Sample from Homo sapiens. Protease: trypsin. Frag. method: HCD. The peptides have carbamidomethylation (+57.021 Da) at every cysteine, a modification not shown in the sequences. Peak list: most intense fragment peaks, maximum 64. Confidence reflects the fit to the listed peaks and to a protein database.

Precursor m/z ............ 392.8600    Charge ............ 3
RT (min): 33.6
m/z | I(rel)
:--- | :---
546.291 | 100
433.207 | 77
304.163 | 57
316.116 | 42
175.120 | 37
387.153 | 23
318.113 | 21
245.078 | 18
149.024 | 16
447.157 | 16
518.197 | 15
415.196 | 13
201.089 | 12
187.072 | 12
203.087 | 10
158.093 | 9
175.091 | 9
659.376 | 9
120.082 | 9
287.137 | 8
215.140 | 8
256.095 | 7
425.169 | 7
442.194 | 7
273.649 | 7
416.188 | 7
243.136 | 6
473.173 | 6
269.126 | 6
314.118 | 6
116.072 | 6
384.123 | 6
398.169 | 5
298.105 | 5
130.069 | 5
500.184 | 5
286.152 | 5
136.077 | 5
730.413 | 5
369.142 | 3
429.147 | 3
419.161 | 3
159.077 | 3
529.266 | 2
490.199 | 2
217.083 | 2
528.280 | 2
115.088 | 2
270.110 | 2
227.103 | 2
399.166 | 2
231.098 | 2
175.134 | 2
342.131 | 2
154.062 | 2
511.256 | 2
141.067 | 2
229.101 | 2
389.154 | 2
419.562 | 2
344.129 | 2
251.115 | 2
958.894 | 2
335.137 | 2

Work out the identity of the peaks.
158.093: y1-17
159.077: int AD-28
175.091: a2
175.120: y1
187.072: int AD
201.089: int EA
203.087: b2
215.140: int LQ(+0.98)-28
217.083: int DE-28
243.136: int LQ(+0.98)
245.078: int DE
273.649: y4^2
286.152: y2-18
287.137: y2-17
298.105: int ADE-18
304.163: y2
316.116: int ADE
318.113: b3
387.153: int ADEA
415.196: y3-18
419.161: a4
429.147: b4-18
433.207: y3
447.157: b4
490.199: a5
500.184: b5-18
518.197: b5
528.280: y4-18
529.266: y4-17
546.291: y4
659.376: y5
730.413: y6

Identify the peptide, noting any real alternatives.
MADEAILQ(+0.98)ER
ID confidence: 99%

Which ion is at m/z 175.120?
The peak at m/z 175.120 is assigned to y1, which represents the last residue (R), charge 1+.

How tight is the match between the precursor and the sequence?
Referenced to the computed m/z of 392.8570, the error is +7.6 ppm.

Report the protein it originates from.
Nuclear receptor coactivator 5 (NCOA5, Q9HCD5), residues 316 to 325.